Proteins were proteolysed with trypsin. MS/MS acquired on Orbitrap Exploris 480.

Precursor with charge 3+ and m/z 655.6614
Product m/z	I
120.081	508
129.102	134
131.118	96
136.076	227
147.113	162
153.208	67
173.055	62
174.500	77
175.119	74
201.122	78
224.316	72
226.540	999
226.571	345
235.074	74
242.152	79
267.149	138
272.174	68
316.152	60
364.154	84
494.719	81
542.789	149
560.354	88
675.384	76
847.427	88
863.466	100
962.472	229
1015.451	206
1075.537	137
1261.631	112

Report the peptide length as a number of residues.
Residue count: 17.

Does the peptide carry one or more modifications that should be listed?
No, there is none to report.

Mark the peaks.
962.47 -> y9, 136.08 -> immonium Y, 147.11 -> y1, 1075.54 -> y10, 129.10 -> y1-H2O, 1261.63 -> y11, 560.35 -> y5, 847.43 -> y8, 364.15 -> AEY internal, 242.15 -> b2, 675.38 -> y6

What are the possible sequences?
IQAEYVWIDGDDGLRSK, probability 0.99

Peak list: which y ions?
y1, y5, y6, y8, y9, y10 and y11.

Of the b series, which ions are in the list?
b2.

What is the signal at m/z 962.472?
The peak at m/z 962.472 is assigned to y9, which represents the last 9 residues (DGDDGLRSK), charge 1+.

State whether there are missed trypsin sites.
The number of missed sites is 1: after R15.